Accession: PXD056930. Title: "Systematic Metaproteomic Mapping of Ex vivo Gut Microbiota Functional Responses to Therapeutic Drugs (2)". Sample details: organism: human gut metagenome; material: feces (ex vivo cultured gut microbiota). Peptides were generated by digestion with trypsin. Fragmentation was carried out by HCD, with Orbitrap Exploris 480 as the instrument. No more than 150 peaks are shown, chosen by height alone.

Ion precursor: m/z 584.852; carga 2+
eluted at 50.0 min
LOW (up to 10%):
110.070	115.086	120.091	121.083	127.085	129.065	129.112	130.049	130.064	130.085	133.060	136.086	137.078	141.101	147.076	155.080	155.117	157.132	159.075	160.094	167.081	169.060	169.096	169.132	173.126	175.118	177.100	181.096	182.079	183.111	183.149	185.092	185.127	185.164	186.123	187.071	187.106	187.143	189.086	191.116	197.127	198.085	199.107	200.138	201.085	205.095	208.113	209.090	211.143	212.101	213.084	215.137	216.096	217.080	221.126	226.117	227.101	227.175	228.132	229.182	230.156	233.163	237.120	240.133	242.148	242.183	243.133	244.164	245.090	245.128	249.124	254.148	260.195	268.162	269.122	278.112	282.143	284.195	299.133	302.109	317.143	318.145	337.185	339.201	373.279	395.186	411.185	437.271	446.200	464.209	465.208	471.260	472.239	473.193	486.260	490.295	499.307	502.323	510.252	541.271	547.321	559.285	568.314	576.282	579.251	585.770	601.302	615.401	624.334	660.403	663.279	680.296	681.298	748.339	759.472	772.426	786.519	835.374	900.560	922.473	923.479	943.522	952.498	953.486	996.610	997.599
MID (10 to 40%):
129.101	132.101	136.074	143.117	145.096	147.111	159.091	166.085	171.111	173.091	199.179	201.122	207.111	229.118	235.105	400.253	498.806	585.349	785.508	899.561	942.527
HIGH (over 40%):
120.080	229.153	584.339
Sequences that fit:
1) ATPNGILELLK 0.90
Modifications: none
Theoretical neutral mass: 1167.6863 Da
Intensity explained: 16%
Bonds covered: 8 of 10
Measured neutral mass: 1167.689 Da
Assignments: 147.111 y1, 260.195 y2, 373.279 y3, 502.323 y4, 615.401 y5, 785.508 y7, 899.561 y8, 996.610 y9, 498.806 y9 2+, 173.091 b2, 129.101 y1-H2O, 130.085 y1-NH3, 242.183 y2-H2O, 490.295 y9-NH3 2+, 155.080 b2-H2O, 145.096 a2, 242.148 a3, 499.307 y9 2+ iso1, 900.560 y8 iso1